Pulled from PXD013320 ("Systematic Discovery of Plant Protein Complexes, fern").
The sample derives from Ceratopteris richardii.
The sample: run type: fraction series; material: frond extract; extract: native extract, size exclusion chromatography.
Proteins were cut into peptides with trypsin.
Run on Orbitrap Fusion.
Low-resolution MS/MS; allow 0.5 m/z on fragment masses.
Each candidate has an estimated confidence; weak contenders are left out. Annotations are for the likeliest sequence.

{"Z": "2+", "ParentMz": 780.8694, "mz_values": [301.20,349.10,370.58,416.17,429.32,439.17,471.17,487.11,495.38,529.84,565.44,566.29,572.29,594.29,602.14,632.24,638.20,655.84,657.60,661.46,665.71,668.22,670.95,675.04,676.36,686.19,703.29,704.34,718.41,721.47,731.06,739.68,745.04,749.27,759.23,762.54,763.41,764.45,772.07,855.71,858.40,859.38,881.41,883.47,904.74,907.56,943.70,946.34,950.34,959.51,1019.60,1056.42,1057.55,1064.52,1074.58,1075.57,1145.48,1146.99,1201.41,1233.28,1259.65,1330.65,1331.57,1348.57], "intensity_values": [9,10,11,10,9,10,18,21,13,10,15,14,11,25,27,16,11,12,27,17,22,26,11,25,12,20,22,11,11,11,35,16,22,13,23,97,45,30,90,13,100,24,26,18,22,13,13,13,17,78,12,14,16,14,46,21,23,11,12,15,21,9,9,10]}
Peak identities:
| m/z | ion |
|---|---|
| 416.17 | b4 |
| 487.11 | b5 |
| 602.14 | b6 |
| 632.24 | y6 |
| 686.19 | b7-NH3 |
| 703.29 | b7 |
| 704.34 | b7 13C |
| 731.06 | y14^2 |
| 772.07 | prec-H2O^2 |
| 858.40 | y8 |
| 859.38 | y8 13C |
| 959.51 | y9 |
| 1074.58 | y10 |
| 1075.57 | y10 13C |
| 1145.48 | y11 |
| 1259.65 | y12 |
| 1330.65 | y13 |
| 1331.57 | y13 13C |
Sequence: VMANADTPEDAISAR
Certainty: 0.99
Calculated mass: 1559.7250 Da
Share of listed intensity explained: 41%
Cleavages seen: 8 of 14
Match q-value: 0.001
Source protein: Pyruvate, phosphate dikinase (KP509_21G000900, A0A8T2S8S2)
Residues: 620-634
Order not fixed by the main ion series: P8-E9, D10-R15